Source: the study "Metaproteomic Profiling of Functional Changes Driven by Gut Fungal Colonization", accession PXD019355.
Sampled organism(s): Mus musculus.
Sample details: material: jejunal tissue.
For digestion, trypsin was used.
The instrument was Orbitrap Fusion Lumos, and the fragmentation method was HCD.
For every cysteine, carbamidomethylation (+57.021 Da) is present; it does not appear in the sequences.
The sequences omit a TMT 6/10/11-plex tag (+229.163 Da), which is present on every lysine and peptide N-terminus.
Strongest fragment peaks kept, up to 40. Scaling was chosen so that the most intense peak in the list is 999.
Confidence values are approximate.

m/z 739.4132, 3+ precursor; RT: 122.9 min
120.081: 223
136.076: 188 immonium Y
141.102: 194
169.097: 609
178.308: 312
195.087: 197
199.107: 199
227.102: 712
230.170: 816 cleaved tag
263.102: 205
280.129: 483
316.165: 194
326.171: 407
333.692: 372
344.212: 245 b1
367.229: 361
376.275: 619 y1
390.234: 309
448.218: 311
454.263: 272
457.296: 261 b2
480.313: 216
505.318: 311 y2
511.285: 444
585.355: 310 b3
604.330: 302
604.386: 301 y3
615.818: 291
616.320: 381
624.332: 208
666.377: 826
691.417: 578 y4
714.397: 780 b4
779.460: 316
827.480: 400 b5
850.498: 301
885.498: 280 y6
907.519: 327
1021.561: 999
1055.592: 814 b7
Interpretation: NLQELLDYIGHSVEK
Confidence: 70%
Other candidates: NLQEILDYIGHSVEK, probability 30%
Mass alone cannot separate the I and L versions.